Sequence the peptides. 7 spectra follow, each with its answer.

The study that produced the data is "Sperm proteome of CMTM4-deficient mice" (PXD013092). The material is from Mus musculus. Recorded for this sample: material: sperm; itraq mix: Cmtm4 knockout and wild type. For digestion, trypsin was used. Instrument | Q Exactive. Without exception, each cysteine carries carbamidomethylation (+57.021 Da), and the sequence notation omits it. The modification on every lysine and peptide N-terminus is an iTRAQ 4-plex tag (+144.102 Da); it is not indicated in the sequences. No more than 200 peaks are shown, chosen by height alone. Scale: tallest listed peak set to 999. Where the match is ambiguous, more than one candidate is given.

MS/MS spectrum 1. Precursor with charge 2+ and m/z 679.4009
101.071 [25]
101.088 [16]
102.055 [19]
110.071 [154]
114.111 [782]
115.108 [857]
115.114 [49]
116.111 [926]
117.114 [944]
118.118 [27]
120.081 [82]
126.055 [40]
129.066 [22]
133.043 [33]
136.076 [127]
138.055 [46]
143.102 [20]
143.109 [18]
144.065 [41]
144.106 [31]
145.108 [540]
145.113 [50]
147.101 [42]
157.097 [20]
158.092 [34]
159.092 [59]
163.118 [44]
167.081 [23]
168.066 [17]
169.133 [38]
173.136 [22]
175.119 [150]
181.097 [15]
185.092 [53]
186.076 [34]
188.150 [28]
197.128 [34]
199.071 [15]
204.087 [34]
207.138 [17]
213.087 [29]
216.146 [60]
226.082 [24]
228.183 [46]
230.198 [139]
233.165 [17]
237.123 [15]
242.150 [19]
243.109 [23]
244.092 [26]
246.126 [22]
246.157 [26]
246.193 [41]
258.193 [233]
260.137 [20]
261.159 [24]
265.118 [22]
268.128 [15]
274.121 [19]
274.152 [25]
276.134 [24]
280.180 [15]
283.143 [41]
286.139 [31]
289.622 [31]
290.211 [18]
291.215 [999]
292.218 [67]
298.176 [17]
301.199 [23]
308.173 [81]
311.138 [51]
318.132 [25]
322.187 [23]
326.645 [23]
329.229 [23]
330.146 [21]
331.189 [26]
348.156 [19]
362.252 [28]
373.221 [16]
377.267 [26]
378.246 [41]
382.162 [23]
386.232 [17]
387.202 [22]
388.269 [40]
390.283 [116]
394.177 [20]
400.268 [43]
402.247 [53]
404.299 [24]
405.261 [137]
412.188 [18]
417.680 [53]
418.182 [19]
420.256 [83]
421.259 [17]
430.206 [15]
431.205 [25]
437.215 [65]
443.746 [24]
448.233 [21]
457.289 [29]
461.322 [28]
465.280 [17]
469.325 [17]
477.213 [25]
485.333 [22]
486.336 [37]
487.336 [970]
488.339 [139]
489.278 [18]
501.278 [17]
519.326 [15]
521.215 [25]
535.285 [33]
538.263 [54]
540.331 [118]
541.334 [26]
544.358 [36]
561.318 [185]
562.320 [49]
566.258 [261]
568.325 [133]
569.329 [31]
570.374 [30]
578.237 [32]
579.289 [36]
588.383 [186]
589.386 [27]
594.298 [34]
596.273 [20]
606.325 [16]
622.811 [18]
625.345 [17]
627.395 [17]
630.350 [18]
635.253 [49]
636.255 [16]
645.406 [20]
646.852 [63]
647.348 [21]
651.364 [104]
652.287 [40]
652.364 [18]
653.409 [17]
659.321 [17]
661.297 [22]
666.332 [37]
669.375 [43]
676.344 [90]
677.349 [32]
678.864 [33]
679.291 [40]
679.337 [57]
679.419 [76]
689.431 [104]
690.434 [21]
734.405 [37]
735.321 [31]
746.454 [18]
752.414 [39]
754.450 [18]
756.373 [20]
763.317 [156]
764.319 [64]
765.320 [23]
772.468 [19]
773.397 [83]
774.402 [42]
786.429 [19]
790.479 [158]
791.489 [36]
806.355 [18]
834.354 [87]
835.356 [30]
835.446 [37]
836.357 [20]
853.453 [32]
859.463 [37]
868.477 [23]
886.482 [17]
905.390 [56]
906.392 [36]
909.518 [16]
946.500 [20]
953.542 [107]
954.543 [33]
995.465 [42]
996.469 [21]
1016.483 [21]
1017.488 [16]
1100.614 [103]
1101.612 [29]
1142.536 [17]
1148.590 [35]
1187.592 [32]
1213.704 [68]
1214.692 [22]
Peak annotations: 114.111 is reporter | 115.108 is reporter | 115.114 is reporter | 116.111 is reporter | 117.114 is reporter | 118.118 is reporter isotope | 120.081 is immonium F | 136.076 is immonium Y | 145.108 is whole tag | 169.133 is internal-PV-CO | 197.128 is internal-PV | 230.198 is a1+ | 237.123 is internal-YT-CO | 258.193 is b1+ | 265.118 is internal-YT | 283.143 is internal-FY-CO | 291.215 is y1+ | 292.218 is y1+ isotope | 298.176 is internal-TPV | 311.138 is internal-FY | 377.267 is a2+ | 390.283 is y2+ | 394.177 is internal-FYT-H2O | 405.261 is b2+ | 412.188 is internal-FYT | 469.325 is y3-H2O+ | 487.336 is y3+ | 488.339 is y3+ isotope | 540.331 is a3+ | 541.334 is a3+ isotope | 568.325 is b3+ | 569.329 is b3+ isotope | 570.374 is y4-H2O+ | 588.383 is y4+ | 589.386 is y4+ isotope | 651.364 is b4-H2O+ | 652.364 is b4-H2O+ isotope | 669.375 is b4+ | 689.431 is y5+ | 690.434 is y5+ isotope | 752.414 is b5-H2O+ | 772.468 is y6-H2O+ | 790.479 is y6+ | 791.489 is y6+ isotope | 853.453 is b6-H2O+ | 953.542 is y7+ | 954.543 is y7+ isotope | 1100.614 is y8+ | 1101.612 is y8+ isotope
Assignment: IFYTTTPVK
ID confidence: high, 99%
Mods: only the fixed ones
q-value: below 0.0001
From protein: Endoribonuclease LACTB2 (Lactb2, Q99KR3)

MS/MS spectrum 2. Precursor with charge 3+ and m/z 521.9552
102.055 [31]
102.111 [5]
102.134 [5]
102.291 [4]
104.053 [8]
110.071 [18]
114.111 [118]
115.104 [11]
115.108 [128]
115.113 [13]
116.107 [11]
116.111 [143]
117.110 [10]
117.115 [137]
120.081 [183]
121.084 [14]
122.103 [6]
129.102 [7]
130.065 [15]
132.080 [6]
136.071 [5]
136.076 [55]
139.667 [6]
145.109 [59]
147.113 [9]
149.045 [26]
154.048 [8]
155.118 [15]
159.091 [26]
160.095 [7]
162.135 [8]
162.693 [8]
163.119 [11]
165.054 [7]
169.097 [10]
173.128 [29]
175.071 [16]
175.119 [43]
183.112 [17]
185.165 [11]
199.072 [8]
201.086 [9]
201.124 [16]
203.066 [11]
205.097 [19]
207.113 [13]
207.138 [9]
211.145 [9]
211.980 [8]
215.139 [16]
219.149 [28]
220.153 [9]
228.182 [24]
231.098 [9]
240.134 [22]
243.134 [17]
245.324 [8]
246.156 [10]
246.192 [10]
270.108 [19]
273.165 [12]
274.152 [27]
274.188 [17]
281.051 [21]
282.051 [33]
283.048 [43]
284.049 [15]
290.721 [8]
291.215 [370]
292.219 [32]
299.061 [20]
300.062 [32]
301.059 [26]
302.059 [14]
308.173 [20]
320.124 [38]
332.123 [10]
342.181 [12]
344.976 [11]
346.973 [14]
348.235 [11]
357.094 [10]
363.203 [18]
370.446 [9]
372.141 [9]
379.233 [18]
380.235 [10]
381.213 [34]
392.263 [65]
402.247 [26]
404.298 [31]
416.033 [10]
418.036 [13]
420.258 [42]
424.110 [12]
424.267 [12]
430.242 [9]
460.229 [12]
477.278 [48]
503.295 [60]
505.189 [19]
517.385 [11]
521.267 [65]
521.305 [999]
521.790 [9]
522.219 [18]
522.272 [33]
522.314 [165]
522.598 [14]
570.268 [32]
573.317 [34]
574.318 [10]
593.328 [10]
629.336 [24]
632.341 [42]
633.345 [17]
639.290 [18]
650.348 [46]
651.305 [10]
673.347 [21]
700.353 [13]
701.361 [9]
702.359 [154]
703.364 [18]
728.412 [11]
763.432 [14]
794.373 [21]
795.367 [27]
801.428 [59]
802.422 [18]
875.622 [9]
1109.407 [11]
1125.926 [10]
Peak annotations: 102.055 is immonium E | 114.111 is reporter | 115.104 is reporter | 115.108 is reporter | 115.113 is reporter | 116.107 is reporter | 116.111 is reporter | 117.110 is reporter | 117.115 is reporter | 145.109 is whole tag | 159.091 is immonium W | 160.095 is immonium W isotope | 246.156 is a1+ | 274.152 is b1+ | 274.188 is y1-NH3+ | 291.215 is y1+ | 292.219 is y1+ isotope | 392.263 is y2+ | 460.229 is b2+ | 503.295 is y3-H2O+ | 573.317 is b3+ | 574.318 is b3+ isotope | 632.341 is y4-H2O+ | 633.345 is y4-H2O+ isotope | 650.348 is y4+ | 702.359 is b4+ | 703.364 is b4+ isotope | 763.432 is y5+ | 801.428 is b5+
Assignment: EWLEVLEETK
ID confidence: high, 99%
Mods: only the fixed ones
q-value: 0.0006
From protein: Exocyst complex component 8 (Exoc8, Q6PGF7)

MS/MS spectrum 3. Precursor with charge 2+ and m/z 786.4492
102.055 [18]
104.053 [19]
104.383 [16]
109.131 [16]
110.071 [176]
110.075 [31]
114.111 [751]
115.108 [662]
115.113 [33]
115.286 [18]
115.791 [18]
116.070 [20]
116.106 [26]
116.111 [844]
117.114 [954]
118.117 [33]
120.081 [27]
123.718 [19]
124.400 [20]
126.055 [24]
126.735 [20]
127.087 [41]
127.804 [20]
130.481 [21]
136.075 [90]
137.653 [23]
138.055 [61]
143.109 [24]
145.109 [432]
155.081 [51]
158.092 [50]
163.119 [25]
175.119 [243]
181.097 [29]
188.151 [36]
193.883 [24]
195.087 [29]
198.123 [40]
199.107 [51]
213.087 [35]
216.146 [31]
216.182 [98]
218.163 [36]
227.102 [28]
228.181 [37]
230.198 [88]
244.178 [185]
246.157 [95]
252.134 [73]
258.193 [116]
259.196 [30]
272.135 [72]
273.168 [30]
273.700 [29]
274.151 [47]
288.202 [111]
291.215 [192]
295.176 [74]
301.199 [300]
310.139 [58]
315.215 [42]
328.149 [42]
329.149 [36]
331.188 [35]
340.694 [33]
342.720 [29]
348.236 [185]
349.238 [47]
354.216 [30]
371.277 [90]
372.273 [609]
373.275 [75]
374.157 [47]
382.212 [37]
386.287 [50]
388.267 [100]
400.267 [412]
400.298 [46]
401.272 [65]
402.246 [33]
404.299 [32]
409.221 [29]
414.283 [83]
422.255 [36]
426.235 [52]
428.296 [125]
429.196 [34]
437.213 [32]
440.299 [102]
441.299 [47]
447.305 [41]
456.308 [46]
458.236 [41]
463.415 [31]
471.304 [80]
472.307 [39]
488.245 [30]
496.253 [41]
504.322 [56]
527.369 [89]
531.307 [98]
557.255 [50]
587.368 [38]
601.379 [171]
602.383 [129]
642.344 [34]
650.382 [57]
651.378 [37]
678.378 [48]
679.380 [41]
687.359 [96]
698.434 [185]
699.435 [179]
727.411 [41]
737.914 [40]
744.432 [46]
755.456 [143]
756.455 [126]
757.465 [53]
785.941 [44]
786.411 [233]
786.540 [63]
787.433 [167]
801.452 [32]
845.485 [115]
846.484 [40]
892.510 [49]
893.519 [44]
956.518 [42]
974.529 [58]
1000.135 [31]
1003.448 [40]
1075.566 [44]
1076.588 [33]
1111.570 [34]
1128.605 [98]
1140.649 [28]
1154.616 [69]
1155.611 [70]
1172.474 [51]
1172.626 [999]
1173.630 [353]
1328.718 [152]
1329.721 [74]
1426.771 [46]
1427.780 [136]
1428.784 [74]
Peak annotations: 102.055 is immonium E | 114.111 is reporter | 115.108 is reporter | 115.113 is reporter | 116.106 is reporter | 116.111 is reporter | 117.114 is reporter | 118.117 is reporter isotope | 145.109 is whole tag | 158.092 is y1-NH3+ | 175.119 is y1+ | 181.097 is internal-PT-H2O | 199.107 is internal-PT | 216.182 is a1+ | 244.178 is b1+ | 272.135 is y2-NH3+ | 301.199 is b2+ | 310.139 is internal-PTE-H2O | 328.149 is internal-PTE | 372.273 is a3+ | 373.275 is a3+ isotope | 400.267 is b3+ | 401.272 is b3+ isotope | 402.246 is y3+ | 429.196 is internal-PTET | 557.255 is internal-PTETGA | 727.411 is b6+ | 744.432 is y7+ | 845.485 is y8+ | 846.484 is y8+ isotope | 956.518 is b9+ | 974.529 is y9+ | 1075.566 is y10+ | 1154.616 is y11-H2O+ | 1155.611 is y11-NH3+ | 1172.626 is y11+ | 1173.630 is y11+ isotope | 1328.718 is y13+ | 1329.721 is y13+ isotope
Assignment: VGVPTETGALTLNR
ID confidence: high, 99%
Mods: only the fixed ones
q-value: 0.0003
From protein: 3-ketoacyl-CoA thiolase, mitochondrial (Acaa2, Q8BWT1)

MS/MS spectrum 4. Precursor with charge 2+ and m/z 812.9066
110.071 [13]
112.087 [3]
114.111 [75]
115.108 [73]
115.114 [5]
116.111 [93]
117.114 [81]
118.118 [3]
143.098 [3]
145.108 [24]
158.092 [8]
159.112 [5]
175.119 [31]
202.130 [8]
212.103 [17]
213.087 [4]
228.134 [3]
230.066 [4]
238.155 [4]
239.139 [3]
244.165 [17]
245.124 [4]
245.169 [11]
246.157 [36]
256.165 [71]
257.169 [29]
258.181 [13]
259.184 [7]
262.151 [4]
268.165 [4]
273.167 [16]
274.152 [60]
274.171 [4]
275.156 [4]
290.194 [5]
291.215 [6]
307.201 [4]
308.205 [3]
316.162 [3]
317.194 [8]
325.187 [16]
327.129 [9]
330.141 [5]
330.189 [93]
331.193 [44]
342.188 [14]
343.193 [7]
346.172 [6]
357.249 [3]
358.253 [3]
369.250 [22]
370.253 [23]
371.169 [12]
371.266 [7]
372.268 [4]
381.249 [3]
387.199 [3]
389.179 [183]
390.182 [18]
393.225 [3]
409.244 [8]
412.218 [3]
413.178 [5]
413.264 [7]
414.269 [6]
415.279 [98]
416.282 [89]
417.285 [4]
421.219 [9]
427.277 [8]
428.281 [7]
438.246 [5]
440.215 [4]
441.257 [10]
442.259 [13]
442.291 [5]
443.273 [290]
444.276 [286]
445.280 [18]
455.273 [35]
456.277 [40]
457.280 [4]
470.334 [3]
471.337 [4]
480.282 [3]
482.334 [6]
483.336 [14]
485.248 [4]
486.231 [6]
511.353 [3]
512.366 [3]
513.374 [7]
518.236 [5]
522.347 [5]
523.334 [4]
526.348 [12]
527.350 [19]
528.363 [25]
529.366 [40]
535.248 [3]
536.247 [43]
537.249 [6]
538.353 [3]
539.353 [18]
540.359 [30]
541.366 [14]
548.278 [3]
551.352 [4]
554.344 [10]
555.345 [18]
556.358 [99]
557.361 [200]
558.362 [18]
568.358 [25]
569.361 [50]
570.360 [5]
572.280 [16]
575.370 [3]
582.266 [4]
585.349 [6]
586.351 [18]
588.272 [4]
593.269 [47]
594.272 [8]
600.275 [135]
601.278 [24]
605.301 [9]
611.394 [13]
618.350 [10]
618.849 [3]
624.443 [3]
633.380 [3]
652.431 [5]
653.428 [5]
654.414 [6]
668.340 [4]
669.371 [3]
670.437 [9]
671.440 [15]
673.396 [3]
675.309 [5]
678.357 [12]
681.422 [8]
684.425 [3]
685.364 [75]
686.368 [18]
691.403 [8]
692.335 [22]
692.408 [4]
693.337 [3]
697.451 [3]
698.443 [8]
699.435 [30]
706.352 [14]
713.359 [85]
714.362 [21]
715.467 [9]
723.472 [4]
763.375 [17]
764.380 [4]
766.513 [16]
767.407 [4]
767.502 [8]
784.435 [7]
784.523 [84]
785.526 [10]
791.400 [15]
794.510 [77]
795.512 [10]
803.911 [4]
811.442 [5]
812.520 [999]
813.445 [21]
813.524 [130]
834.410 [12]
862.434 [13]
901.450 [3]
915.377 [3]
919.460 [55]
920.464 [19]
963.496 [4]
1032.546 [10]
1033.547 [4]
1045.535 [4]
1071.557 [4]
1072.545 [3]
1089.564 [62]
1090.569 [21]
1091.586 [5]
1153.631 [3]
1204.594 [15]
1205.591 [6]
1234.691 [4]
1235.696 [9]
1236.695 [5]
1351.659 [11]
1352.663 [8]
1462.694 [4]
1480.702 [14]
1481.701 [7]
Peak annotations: 112.087 is immonium R-NH3 | 114.111 is reporter | 115.108 is reporter | 115.114 is reporter | 116.111 is reporter | 117.114 is reporter | 118.118 is reporter isotope | 145.108 is whole tag | 158.092 is y1-NH3+ | 175.119 is y1+ | 245.124 is y2-NH3+ | 246.157 is a1+ | 262.151 is y2+ | 274.152 is b1+ | 275.156 is b1+ isotope | 346.172 is y3-NH3+ | 387.199 is y9-H2O++ | 393.225 is a2+ | 421.219 is b2+ | 518.236 is b3-H2O+ | 536.247 is b3+ | 537.249 is b3+ isotope | 548.278 is y6+ | 588.272 is y7-NH3+ | 593.269 is b4+ | 594.272 is b4+ isotope | 605.301 is y7+ | 675.309 is y8-NH3+ | 678.357 is a5+ | 692.335 is y8+ | 693.337 is y8+ isotope | 706.352 is b5+ | 763.375 is b6+ | 764.380 is b6+ isotope | 791.400 is y9+ | 834.410 is b7+ | 862.434 is y10+ | 901.450 is y11-H2O+ | 919.460 is y11+ | 920.464 is y11+ isotope | 1032.546 is y12+ | 1033.547 is y12+ isotope | 1071.557 is y13-H2O+ | 1072.545 is y13-NH3+ | 1089.564 is y13+ | 1090.569 is y13+ isotope | 1204.594 is y14+ | 1205.591 is y14+ isotope | 1351.659 is y15+ | 1352.663 is y15+ isotope
Assignment: EFDGIGAVSGGGATSR
ID confidence: high, 99%
Mods: only the fixed ones
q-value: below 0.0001
From protein: Galactocerebrosidase (Galc, P54818)

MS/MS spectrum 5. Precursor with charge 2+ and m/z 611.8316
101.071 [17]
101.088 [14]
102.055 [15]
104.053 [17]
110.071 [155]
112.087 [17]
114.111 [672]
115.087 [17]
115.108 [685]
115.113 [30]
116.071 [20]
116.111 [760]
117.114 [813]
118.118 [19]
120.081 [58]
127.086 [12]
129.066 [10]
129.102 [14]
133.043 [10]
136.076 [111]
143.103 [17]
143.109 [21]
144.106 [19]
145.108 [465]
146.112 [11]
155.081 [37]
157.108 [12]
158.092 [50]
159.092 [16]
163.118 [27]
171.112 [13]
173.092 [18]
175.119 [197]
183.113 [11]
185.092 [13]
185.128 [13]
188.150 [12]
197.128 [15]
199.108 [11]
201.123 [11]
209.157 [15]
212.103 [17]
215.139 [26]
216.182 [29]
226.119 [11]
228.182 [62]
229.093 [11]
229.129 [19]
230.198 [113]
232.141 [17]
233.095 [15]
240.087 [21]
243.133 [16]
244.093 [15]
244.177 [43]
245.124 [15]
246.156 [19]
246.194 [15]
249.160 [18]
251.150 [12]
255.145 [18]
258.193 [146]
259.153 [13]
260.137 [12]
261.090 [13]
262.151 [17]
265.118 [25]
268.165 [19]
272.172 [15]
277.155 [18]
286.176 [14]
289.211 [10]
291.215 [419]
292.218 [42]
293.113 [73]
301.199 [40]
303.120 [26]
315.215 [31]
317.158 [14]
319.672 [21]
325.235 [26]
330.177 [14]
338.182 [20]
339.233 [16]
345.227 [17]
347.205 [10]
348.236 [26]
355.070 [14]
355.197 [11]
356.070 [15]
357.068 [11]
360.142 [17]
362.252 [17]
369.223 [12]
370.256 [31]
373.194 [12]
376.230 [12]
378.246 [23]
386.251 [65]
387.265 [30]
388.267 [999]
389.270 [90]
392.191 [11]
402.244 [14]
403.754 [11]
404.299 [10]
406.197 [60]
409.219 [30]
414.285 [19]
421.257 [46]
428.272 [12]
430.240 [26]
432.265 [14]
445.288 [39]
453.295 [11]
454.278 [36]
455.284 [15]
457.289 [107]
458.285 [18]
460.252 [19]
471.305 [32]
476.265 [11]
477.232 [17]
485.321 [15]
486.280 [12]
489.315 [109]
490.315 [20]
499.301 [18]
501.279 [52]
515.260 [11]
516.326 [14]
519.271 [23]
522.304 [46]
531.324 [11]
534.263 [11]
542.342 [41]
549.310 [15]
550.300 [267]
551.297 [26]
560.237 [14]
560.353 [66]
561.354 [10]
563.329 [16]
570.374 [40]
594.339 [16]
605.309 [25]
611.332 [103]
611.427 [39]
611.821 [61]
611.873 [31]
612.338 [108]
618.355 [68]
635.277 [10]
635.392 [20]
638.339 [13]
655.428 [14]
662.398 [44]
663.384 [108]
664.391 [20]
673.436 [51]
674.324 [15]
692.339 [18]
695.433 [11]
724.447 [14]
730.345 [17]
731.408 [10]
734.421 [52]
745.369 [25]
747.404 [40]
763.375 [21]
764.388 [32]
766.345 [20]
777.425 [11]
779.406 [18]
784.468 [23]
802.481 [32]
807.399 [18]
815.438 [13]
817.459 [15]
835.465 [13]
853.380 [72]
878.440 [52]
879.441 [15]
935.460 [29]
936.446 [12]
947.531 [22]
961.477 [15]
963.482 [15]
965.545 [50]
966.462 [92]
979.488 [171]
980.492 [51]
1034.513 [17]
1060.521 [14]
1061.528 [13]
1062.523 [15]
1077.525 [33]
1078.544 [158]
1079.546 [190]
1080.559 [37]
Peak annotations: 102.055 is immonium E | 104.053 is immonium M | 112.087 is immonium R-NH3 | 114.111 is reporter | 115.108 is reporter | 115.113 is reporter | 116.111 is reporter | 117.114 is reporter | 118.118 is reporter isotope | 145.108 is whole tag | 146.112 is whole tag isotope | 157.108 is y1-H2O+ | 158.092 is y1-NH3+ | 175.119 is y1+ | 216.182 is a1+ | 229.129 is y2-NH3+ | 244.177 is b1+ | 246.156 is y2+ | 330.177 is y3-NH3+ | 345.227 is b2+ | 347.205 is y3+ | 476.265 is b3+ | 531.324 is y5+ | 605.309 is b4+ | 618.355 is y6+ | 674.324 is b5-H2O+ | 692.339 is b5+ | 745.369 is b6-H2O+ | 747.404 is y7+ | 763.375 is b6+ | 878.440 is y8+ | 879.441 is y8+ isotope | 961.477 is y9-H2O+ | 979.488 is y9+ | 980.492 is y9+ isotope
Assignment: VTMESALTAR
ID confidence: fairly high, 90%
Mods: only the fixed ones
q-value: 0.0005
From protein: Unconventional myosin-Ic (Myo1c, Q9WTI7)

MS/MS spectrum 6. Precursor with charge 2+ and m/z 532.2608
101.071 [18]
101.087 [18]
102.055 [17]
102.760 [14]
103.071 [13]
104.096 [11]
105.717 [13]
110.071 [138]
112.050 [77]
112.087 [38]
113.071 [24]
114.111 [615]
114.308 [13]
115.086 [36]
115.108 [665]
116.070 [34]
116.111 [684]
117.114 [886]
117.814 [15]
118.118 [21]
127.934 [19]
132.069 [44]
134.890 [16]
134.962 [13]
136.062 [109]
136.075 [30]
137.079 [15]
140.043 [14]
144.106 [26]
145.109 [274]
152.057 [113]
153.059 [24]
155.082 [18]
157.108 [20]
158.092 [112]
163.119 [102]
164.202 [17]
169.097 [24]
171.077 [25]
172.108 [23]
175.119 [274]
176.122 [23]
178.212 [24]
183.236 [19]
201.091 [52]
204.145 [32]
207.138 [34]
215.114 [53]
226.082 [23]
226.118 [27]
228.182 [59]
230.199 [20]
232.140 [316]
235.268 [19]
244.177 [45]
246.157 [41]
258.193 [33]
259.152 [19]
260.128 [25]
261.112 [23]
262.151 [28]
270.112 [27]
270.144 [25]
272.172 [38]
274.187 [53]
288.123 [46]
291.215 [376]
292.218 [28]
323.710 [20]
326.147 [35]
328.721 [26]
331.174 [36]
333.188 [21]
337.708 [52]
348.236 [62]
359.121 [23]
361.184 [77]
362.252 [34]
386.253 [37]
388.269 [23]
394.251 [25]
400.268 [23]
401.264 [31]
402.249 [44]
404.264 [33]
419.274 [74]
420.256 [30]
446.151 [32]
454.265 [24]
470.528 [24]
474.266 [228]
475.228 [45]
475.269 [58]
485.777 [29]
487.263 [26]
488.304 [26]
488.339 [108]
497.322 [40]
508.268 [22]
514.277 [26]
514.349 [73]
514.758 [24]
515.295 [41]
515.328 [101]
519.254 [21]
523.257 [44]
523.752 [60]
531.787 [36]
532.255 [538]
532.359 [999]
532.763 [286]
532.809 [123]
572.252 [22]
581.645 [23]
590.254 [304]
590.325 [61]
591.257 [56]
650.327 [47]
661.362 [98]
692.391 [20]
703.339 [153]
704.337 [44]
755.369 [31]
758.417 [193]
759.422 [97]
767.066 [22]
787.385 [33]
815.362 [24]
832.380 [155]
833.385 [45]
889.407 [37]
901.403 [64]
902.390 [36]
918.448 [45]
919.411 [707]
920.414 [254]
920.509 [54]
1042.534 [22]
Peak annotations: 102.055 is immonium E | 112.087 is immonium R-NH3 | 114.111 is reporter | 115.108 is reporter | 116.111 is reporter | 117.114 is reporter | 118.118 is reporter isotope | 145.109 is whole tag | 157.108 is y1-H2O+ | 158.092 is y1-NH3+ | 175.119 is y1+ | 176.122 is y1+ isotope | 204.145 is a1+ | 215.114 is y2-NH3+ | 232.140 is b1+ | 333.188 is a2+ | 359.121 is internal-END | 361.184 is b2+ | 474.266 is y4+ | 475.228 is b3+ | 475.269 is y4+ isotope | 523.257 is parent-H2O++ | 523.752 is parent-NH3++ | 590.254 is b4+ | 591.257 is b4+ isotope | 703.339 is b5+ | 704.337 is b5+ isotope | 815.362 is b6-NH3+ | 832.380 is b6+ | 833.385 is b6+ isotope | 889.407 is b7+
Assignment: SENDLEGR
ID confidence: high, 99%
Mods: only the fixed ones
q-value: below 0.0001
From protein: 1-phosphatidylinositol 4,5-bisphosphate phosphodiesterase (Plcb4, Q91UZ1)

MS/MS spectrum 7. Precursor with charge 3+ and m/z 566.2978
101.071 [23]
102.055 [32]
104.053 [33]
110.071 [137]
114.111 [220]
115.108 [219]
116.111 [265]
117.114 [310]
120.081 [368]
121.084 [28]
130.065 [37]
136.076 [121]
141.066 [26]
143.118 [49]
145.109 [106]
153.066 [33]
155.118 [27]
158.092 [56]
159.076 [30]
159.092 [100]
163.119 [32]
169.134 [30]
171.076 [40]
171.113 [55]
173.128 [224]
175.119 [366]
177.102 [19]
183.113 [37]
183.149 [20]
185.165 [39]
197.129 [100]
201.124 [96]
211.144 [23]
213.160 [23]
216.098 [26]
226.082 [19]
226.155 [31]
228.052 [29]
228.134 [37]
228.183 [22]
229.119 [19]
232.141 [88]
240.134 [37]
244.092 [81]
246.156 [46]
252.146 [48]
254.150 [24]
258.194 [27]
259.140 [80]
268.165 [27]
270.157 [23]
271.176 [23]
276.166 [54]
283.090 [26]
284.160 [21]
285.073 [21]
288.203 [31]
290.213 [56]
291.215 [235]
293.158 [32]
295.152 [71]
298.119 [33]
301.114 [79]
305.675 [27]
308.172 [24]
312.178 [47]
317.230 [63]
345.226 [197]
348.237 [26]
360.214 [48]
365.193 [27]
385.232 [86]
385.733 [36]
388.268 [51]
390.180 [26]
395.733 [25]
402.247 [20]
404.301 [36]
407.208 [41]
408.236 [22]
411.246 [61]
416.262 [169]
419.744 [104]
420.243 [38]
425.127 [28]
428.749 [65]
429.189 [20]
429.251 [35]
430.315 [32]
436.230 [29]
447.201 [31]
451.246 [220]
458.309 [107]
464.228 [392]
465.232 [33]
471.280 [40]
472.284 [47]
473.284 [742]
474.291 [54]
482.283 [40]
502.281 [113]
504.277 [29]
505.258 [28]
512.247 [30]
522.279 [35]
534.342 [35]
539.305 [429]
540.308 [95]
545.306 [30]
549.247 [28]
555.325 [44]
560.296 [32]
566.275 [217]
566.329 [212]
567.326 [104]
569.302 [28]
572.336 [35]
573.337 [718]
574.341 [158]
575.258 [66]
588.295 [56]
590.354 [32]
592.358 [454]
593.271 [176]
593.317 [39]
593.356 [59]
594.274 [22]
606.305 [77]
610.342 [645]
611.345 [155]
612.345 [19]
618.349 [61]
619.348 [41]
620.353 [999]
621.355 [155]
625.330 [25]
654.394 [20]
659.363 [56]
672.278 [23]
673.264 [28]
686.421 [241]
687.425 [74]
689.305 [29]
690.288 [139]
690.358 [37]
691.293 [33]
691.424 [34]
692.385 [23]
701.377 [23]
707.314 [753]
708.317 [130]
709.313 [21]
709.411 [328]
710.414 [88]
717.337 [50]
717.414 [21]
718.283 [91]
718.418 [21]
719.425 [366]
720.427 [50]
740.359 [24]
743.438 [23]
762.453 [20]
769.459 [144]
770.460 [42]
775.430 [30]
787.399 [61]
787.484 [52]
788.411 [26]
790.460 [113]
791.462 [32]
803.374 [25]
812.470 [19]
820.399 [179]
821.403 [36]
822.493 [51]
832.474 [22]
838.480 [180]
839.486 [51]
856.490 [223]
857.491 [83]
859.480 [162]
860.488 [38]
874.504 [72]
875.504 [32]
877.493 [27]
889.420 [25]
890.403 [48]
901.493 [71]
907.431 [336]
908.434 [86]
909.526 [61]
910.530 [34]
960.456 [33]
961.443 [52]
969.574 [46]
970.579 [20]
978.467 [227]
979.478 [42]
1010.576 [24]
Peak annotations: 102.055 is immonium E | 104.053 is immonium M | 114.111 is reporter | 115.108 is reporter | 116.111 is reporter | 117.114 is reporter | 120.081 is immonium F | 121.084 is immonium F isotope | 141.066 is internal-AS-H2O | 143.118 is internal-VA-CO | 145.109 is whole tag | 158.092 is y1-NH3+ | 159.076 is internal-AS | 171.113 is internal-VA | 173.128 is internal-SI-CO | 175.119 is y1+ | 183.113 is internal-SI-H2O | 201.124 is internal-SI | 216.098 is internal-NE-CO | 226.082 is internal-NE-H2O | 228.134 is internal-IN | 232.141 is b1+ | 244.092 is internal-NE | 259.140 is y2-NH3+ | 276.166 is y2+ | 301.114 is internal-NEG | 317.230 is a2+ | 345.226 is b2+ | 388.268 is a3+ | 390.180 is y3-NH3+ | 407.208 is y3+ | 416.262 is b3+ | 447.201 is y4-NH3+ | 464.228 is y4+ | 465.232 is y4+ isotope | 473.284 is b4+ | 474.291 is b4+ isotope | 560.296 is parent-H2O+++ | 575.258 is y5-H2O+ | 592.358 is a5+ | 593.271 is y5+ | 593.356 is a5+ isotope | 594.274 is y5+ isotope | 620.353 is b5+ | 621.355 is b5+ isotope | 689.305 is y6-H2O+ | 690.288 is y6-NH3+ | 691.293 is y6-NH3+ isotope | 691.424 is a6+ | 707.314 is y6+ | 708.317 is y6+ isotope | 719.425 is b6+ | 720.427 is b6+ isotope | 790.460 is b7+ | 791.462 is b7+ isotope | 803.374 is y7-NH3+ | 820.399 is y7+ | 821.403 is y7+ isotope | 859.480 is b8-H2O+ | 860.488 is b8-H2O+ isotope | 877.493 is b8+ | 889.420 is y8-H2O+ | 890.403 is y8-NH3+ | 907.431 is y8+ | 908.434 is y8+ isotope | 960.456 is y9-H2O+ | 961.443 is y9-NH3+ | 978.467 is y9+ | 979.478 is y9+ isotope
Assignment: SIAGFVASINEGMTR
ID confidence: high, 99%
Mods: only the fixed ones
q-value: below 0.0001
From protein: Piwi-like protein 1 (Piwil1, Q9JMB7)